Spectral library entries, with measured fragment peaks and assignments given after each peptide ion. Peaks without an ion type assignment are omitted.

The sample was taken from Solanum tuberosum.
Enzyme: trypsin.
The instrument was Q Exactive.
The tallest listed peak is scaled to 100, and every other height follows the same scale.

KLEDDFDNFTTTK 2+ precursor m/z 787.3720
120.082 32 immonium F
129.103 100 y1-18
147.113 17 y1
248.159 15 y2
349.209 13 y3
353.216 5 b3-18
371.227 6 b3
450.257 12 y4
597.325 6 y5
601.282 5 b5
711.366 9 y6
826.391 5 y7
863.372 6 b7
973.461 7 y8
977.419 7 b8
1088.490 8 y9
1124.481 3 b9
1203.515 8 y10
1314.540 4 y11-18
1332.557 13 y11
1445.639 7 y12
Posterior probability: 99%

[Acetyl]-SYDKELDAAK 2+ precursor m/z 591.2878
129.101 82 y1-18
136.077 100 immonium Y
147.112 50 y1
218.150 19 y2
229.120 3 internal LD
275.105 13 b2-18
279.098 12 internal YD
289.187 24 y3
387.720 4 y7(2+)
404.215 10 y4
445.239 4 y8(2+)
486.256 5 internal DKEL
517.298 15 y5
526.768 6 y9(2+)
582.282 4 prec-18(2+)
628.329 8 y6-18
646.336 22 y6
665.276 8 b5
774.434 17 y7
778.361 5 b6
889.462 15 y8
893.387 9 b7
Posterior probability: 99%

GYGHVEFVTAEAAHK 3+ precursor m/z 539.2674
102.056 19 immonium E
110.073 100 immonium H
120.082 81 immonium F
136.077 42 immonium Y
147.111 33 y1
193.095 31 a2
266.159 33 y2-18
284.171 54 y2
355.205 19 y3
426.242 34 y4
486.248 13 a5
514.241 17 b5
537.278 14 y5-18
555.289 41 y5
626.326 43 y6
643.283 34 b6
727.372 65 y7
762.354 20 a7
790.351 73 b7
889.420 18 b8
Posterior probability: 99%

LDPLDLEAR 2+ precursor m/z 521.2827
175.117 27 y1
201.124 31 a2
211.144 21 internal PL
215.139 2 internal LE-28
229.118 20 b2
243.133 2 internal LE
246.157 38 y2
326.172 23 b3
358.160 3 internal DLE
375.199 11 y3
407.227 6 y7(2+)
411.260 3 a4
439.254 3 b4
488.283 39 y4
568.299 3 internal PLDLE
586.286 3 y5-17
603.310 100 y5
716.393 58 y6
813.446 58 y7
928.473 4 y8
Posterior probability: 99%

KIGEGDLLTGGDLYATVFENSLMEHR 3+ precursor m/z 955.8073
110.072 14 immonium H
120.081 38 immonium F
136.077 100 immonium Y
157.109 7 y1-18
171.112 9 internal IG
175.120 31 y1
312.177 33 y2
331.126 17 internal ENS
441.220 13 y3
444.210 11 internal ENSL
572.259 17 y4
578.797 13 b12(2+)
581.770 9 y9(2+)
600.298 8 b6
635.338 7 b13(2+)
685.342 10 y5
713.384 8 b7
772.374 12 y6
826.470 14 b8
886.418 23 y7
927.514 8 b9
1015.462 22 y8
1156.585 20 b12
1162.531 40 y9
1261.597 12 y10
1269.668 16 b13
1362.647 10 y11
1433.694 8 y12
Posterior probability: 99%

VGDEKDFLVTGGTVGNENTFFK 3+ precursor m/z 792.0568
102.056 12 immonium E
120.082 45 immonium F
129.101 49 a2
147.110 35 y1
201.121 21 internal VT
216.098 27 internal NT
294.181 31 y2
376.186 11 internal DFL
401.166 10 b4
529.264 12 b5
542.298 15 y4
644.282 13 b6
656.341 18 y5
785.381 12 y6
899.423 18 y7
904.441 55 b8
939.423 11 y8-17
956.447 100 y8
1003.509 35 b9
1055.516 23 y9
1270.606 10 y12
Posterior probability: 99%